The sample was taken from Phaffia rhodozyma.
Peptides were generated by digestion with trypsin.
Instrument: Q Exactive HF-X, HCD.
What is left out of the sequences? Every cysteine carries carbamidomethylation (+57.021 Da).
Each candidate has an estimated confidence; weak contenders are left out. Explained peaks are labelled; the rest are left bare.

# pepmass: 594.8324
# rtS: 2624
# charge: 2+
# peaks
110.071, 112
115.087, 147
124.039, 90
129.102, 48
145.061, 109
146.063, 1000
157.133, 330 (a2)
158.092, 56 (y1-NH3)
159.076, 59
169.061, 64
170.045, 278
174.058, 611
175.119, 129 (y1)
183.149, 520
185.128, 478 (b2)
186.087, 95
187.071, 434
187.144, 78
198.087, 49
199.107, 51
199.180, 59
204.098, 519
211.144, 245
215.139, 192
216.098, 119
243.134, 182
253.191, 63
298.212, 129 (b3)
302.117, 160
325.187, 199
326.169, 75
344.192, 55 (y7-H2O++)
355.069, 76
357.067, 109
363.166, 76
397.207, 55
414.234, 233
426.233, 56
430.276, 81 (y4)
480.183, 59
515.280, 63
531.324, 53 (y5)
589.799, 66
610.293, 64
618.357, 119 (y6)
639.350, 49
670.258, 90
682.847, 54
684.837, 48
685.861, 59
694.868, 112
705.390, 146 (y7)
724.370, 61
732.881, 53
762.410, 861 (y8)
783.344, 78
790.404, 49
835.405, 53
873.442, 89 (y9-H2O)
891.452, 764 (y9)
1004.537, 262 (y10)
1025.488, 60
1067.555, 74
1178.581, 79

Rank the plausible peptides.
1. ALIEGSSTGVVR, very high

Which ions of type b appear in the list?
b2 and b3.

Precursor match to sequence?
The mass error is -0.6 ppm, as the calculated m/z is 594.8328.